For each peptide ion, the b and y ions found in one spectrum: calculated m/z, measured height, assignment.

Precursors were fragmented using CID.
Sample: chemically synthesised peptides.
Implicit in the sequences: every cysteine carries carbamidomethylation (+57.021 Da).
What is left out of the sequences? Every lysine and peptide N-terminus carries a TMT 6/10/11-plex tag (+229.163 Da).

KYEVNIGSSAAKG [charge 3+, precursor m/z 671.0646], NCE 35
> 294.22 2 = b1^2
> 375.75 2 = b2^2
> 433.30 11 = y2
> 440.27 32 = b3^2
> 460.27 1 = y8^2
> 489.80 7 = b4^2
> 504.33 23 = y3
> 517.30 3 = y9^2
> 546.83 100 = b5^2
> 566.83 3 = y10^2
> 575.37 18 = y4
> 587.43 6 = b1
> 603.37 61 = b6^2
> 631.88 40 = b7^2
> 662.40 21 = y5
> 675.40 6 = b8^2
> 718.91 15 = b9^2
> 749.44 17 = y6
> 750.49 10 = b2
> 754.43 16 = b10^2
> 789.95 6 = b11^2
> 806.46 47 = y7
> 879.53 3 = b3
> 919.54 21 = y8
> 978.60 4 = b4
> 1033.58 6 = y9
> 1092.65 4 = b5
> 1132.65 3 = y10
> 1205.73 1 = b6

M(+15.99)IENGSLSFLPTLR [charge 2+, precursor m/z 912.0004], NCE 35
> 377.21 19 = b1
> 473.79 2 = y8^2
> 486.30 74 = y4
> 490.29 10 = b2
> 599.39 36 = y5
> 619.33 17 = b3
> 733.38 10 = b4
> 746.46 24 = y6
> 790.40 7 = b5
> 833.49 48 = y7
> 877.43 14 = b6
> 946.57 29 = y8
> 990.51 17 = b7
> 1033.60 24 = y9
> 1077.54 12 = b8
> 1090.63 50 = y10
> 1204.67 100 = y11
> 1224.61 14 = b9
> 1333.71 48 = y12
> 1337.70 60 = b10
> 1446.80 67 = y13
> 1535.80 2 = b12
> 1648.88 14 = b13

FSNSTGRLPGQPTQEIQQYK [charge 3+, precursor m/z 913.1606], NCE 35
> 376.28 27 = y1
> 377.24 15 = b1
> 464.27 3 = b2
> 490.26 15 = b7^2
> 539.34 21 = y2
> 546.80 6 = b8^2
> 578.31 3 = b3
> 595.33 6 = b9^2
> 623.84 6 = b10^2
> 633.85 6 = y8^2
> 665.35 9 = b4
> 667.40 15 = y3
> 682.37 9 = y9^2
> 687.87 30 = b11^2
> 736.40 6 = b12^2
> 746.40 6 = y10^2
> 766.39 9 = b5
> 774.91 9 = y11^2
> 786.92 6 = b13^2
> 795.46 27 = y4
> 823.41 21 = b6
> 850.95 33 = b14^2
> 879.98 100 = y13^2
> 915.47 9 = b15^2
> 958.03 6 = y14^2
> 972.01 18 = b16^2
> 979.52 15 = b7
> 986.54 6 = y15^2
> 1036.04 24 = b17^2
> 1037.07 6 = y16^2
> 1037.58 18 = y6
> 1080.58 15 = y17^2
> 1092.60 15 = b8
> 1100.07 33 = b18^2
> 1137.61 6 = y18^2
> 1165.64 3 = y7
> 1181.12 61 = y19^2
> 1246.67 12 = b10
> 1266.69 6 = y8
> 1363.74 18 = y9
> 1374.73 15 = b11
> 1645.87 6 = y12

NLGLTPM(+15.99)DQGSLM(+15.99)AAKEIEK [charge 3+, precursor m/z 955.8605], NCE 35
> 344.21 15 = b1
> 376.28 33 = y1
> 457.30 25 = b2
> 505.32 15 = y2
> 514.32 25 = b3
> 552.86 8 = y5^2
> 588.37 10 = y6^2
> 618.40 19 = y3
> 623.89 10 = y7^2
> 627.40 50 = b4
> 697.41 8 = y8^2
> 728.45 100 = b5
> 747.45 19 = y4
> 753.95 6 = y9^2
> 797.47 4 = y10^2
> 825.50 15 = b6
> 890.01 71 = y12^2
> 947.52 2 = y13^2
> 972.54 2 = b7
> 1021.04 2 = y14^2
> 1060.07 6 = b16^2
> 1069.57 71 = y15^2
> 1087.57 67 = b8
> 1104.70 13 = y5
> 1120.09 27 = y16^2
> 1124.59 13 = b17^2
> 1175.74 12 = y6
> 1176.63 13 = y17^2
> 1181.13 19 = b18^2
> 1205.14 31 = y18^2
> 1215.62 8 = b9
> 1245.65 37 = b19^2
> 1246.78 23 = y7
> 1261.68 12 = y19^2
> 1272.65 4 = b10
> 1359.68 4 = b11
> 1393.81 4 = y8
> 1472.76 2 = b12

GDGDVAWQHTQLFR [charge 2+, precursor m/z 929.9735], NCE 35
> 287.19 3 = b1
> 322.19 2 = y2
> 402.22 34 = b2
> 435.27 3 = y3
> 459.24 9 = b3
> 558.29 2 = y8^2
> 563.33 4 = y4
> 574.27 100 = b4
> 598.29 3 = b9^2
> 643.34 3 = y10^2
> 648.81 6 = b10^2
> 664.38 9 = y5
> 673.34 20 = b5
> 700.86 1 = y11^2
> 712.84 10 = b11^2
> 729.37 3 = y12^2
> 744.37 28 = b6
> 769.38 10 = b12^2
> 801.44 53 = y6
> 842.92 9 = b13^2
> 1058.51 41 = b8
> 1115.57 20 = y8
> 1186.61 24 = y9
> 1195.57 8 = b9
> 1285.68 67 = y10
> 1296.62 3 = b10
> 1400.71 2 = y11
> 1424.68 2 = b11
> 1457.73 32 = y12
> 1537.76 3 = b12
> 1572.76 2 = y13
> 1684.83 9 = b13